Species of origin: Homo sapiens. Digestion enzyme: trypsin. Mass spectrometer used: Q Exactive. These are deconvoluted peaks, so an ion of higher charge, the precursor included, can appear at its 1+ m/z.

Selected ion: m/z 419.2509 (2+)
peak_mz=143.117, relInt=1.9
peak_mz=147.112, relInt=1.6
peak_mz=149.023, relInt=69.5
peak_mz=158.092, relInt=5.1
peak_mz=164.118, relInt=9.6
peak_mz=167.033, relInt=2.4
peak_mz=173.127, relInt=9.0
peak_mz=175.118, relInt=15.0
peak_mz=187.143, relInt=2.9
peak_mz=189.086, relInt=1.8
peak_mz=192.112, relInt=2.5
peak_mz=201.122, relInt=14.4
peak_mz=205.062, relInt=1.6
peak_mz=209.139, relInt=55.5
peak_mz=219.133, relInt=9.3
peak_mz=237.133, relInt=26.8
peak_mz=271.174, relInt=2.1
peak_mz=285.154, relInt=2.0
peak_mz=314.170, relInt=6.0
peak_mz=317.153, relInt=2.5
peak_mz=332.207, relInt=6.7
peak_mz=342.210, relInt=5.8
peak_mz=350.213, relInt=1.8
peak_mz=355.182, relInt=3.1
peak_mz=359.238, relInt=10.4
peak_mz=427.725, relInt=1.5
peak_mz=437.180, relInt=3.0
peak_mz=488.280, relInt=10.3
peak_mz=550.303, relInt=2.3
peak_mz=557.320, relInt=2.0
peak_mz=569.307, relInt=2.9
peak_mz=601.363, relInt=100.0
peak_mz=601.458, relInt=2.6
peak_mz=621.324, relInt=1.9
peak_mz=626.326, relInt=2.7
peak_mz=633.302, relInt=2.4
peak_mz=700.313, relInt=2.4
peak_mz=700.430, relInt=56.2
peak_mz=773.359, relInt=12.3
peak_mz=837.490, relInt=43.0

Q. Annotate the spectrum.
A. y1 +R = 175.118; y3 +AL = 359.238; y4 +E = 488.280; y5 +I = 601.363; y6 +V = 700.430; b2 +HV = 237.133; b3 +I = 350.213; y1-NH3 = 158.092; y2-NH3 = 271.174; y3-NH3 = 342.210; b3-H2O = 332.207; a2 = 209.139; precursor = 837.490; internal IEA = 314.170

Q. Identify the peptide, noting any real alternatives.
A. HVIEALR
Conf.: 99%

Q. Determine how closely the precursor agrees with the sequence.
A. The deviation from the calculated m/z of 419.2507 is +0.5 ppm.